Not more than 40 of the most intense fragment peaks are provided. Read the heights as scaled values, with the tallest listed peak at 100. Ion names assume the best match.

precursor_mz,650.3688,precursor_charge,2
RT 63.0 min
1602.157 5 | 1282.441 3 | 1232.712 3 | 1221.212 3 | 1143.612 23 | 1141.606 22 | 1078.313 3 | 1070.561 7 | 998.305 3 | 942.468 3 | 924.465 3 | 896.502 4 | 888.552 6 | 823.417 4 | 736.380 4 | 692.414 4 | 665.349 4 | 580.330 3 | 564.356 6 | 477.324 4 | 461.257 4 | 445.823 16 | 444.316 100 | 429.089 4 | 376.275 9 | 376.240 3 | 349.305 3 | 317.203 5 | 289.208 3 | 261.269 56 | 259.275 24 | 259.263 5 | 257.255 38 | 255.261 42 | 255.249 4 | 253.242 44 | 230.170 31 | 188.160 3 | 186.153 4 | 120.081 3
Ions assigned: 376.275 -> y1+ +K(tmt), 477.324 -> y2+ +T, 564.356 -> y3+ +S, 692.414 -> y5+ +GA, 896.502 -> y7+ +GF, 317.203 -> b1+ +(tmt)-S, 461.257 -> b3+ +SG, 665.349 -> b5+ +FG, 736.380 -> b6+ +A, 823.417 -> b7+ +S, 924.465 -> b8+ +T, 289.208 -> a1+, 376.240 -> a2+, 120.081 -> imm(F), 230.170 -> tag ion
Peptide call: (tmt)-SSGFGASTK(tmt) - highly likely, 90%
Modifications: a TMT 6/10/11-plex tag on the N-terminus and a TMT 6/10/11-plex tag on K9 | Formula: C51[13C]8H96N12[15N]2O18 | Bond coverage: 8 of 8 | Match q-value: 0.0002 | Species: Mytilus galloprovincialis | Residues whose order the peaks leave open: none

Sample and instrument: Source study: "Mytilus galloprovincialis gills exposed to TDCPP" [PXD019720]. The sample was obtained from Mytilus galloprovincialis. The sample was digested using trypsin. Mass spectrometer used: LTQ Orbitrap Elite.